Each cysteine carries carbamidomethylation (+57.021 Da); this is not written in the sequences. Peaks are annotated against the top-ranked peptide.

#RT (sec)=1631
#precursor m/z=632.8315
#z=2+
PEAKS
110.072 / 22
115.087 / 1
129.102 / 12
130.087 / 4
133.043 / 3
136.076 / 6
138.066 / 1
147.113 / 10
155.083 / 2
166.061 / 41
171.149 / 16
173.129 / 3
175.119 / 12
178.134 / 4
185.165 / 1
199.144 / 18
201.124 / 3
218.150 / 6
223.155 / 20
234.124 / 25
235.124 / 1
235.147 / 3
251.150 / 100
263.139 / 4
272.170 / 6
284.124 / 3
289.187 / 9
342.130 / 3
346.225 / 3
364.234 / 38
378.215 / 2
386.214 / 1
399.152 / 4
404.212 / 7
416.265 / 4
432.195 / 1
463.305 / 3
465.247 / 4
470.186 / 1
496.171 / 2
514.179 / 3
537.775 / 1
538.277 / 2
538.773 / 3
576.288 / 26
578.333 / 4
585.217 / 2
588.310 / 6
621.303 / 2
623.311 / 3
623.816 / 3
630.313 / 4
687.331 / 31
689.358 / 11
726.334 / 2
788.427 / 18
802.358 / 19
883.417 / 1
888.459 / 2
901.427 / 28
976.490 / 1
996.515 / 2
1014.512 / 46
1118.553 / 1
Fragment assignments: y1 at 147.113; y2 at 218.150; y3 at 289.187; y4 at 404.212; y6 at 630.313; y7 at 687.331; y8 at 802.358; y9 at 901.427; y10 at 1014.512; y11²⁺ at 576.288; b2 at 251.150; b3 at 364.234; b4 at 463.305; b5 at 578.333; b11 at 1118.553; y1-H2O at 129.102; y1-NH3 at 130.087; y2-NH3 at 201.124; y9-H2O at 883.417; b3-H2O at 346.225; a2 at 223.155; int. GP at 155.083; int. GPE at 284.124; int. PED at 342.130; int. DGPE at 399.152; int. HLVD at 465.247; imm(H) at 110.072
ID: IHLVDGPEDAAK
Posterior probability: 0.99
Mods: none
Elemental formula: C55H89N15O19
Bonds covered: 10 of 11
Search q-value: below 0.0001
Protein match: 4-hydroxy-3-methylbut-2-enyl diphosphate reductase (ispH, Q0RCQ1)
Location: 162-173
Precursor neutral mass: 1263.648 Da
Residues the ladder does not order: P7-E8

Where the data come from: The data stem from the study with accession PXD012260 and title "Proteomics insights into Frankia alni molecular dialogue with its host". Sample: Frankia alni ACN14a. Experimental condition: strain: ACN14a. Proteolysis was carried out with trypsin. Analysis was carried out on Q Exactive.